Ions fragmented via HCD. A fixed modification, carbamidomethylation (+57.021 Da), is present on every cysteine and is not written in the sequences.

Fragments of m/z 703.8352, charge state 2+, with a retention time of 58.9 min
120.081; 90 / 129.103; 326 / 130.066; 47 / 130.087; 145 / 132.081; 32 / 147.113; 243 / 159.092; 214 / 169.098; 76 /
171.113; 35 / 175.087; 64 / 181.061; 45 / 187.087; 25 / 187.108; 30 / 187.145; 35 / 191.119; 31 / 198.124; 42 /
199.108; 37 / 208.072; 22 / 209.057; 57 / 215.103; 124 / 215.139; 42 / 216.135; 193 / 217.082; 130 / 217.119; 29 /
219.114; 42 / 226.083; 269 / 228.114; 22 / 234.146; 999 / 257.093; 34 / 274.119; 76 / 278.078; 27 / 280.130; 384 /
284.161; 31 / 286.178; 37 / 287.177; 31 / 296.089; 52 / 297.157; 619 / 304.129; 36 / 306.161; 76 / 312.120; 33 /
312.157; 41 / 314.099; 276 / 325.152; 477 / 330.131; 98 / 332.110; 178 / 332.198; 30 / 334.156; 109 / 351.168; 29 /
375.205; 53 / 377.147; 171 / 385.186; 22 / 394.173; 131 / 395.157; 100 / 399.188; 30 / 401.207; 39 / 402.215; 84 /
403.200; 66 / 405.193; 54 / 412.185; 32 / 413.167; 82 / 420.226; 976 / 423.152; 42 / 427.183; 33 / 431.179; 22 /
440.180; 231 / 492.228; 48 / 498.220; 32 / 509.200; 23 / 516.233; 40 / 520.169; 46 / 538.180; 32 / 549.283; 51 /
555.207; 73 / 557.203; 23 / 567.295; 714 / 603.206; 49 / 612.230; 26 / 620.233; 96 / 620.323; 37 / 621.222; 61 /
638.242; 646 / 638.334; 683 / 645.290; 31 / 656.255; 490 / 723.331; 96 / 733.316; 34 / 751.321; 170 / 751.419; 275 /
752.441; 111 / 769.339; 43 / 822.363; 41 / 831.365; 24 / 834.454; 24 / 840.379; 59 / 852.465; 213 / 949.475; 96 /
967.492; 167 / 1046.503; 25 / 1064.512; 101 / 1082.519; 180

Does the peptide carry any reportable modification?
Yes, the peptide bears cyclisation to pyroglutamate on the N-terminus.

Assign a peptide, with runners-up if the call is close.
(-17.03)-QNVDDTLAFWSK 99%

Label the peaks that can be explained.
147.113 y(1) | 234.146 y(2) | 420.226 y(3) | 567.295 y(4) | 638.334 y(5) | 751.419 y(6) | 852.465 y(7) | 967.492 y(8) | 1082.519 y(9) | 226.083 b(2) | 325.152 b(3) | 440.180 b(4) | 555.207 b(5) | 656.255 b(6) | 769.339 b(7) | 840.379 b(8) | 129.103 y(1)-H2O | 130.087 y(1)-NH3 | 216.135 y(2)-H2O | 217.119 y(2)-NH3 | 402.215 y(3)-H2O | 403.200 y(3)-NH3 | 549.283 y(4)-H2O | 620.323 y(5)-H2O | 834.454 y(7)-H2O | 949.475 y(8)-H2O | 1064.512 y(9)-H2O | 208.072 b(2)-H2O | 209.057 b(2)-NH3 | 423.152 b(4)-NH3 | 538.180 b(5)-NH3 | 638.242 b(6)-H2O | 822.363 b(8)-H2O | 297.157 a(3) | 412.185 a(4) | 187.108 internal VD-CO | 187.145 internal TL-CO | 191.119 internal AF-CO | 215.103 internal VD | 215.139 internal TL | 217.082 internal DT | 219.114 internal AF | 274.119 internal WS | 286.178 internal TLA | 306.161 internal FW-CO | 314.099 internal DDT-H2O | 330.131 internal VDD | 332.110 internal DDT | 332.198 internal LAF | 334.156 internal FW | 401.207 internal DTLA | 405.193 internal AFW | 431.179 internal VDDT | 492.228 internal AFWS | 120.081 F immonium | 159.092 W immonium

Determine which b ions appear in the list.
b2, b3, b4, b5, b6, b7 and b8.

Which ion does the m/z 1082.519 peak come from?
Identity of m/z 1082.519: y(9) - the last 9 residues (DDTLAFWSK), charge 1+.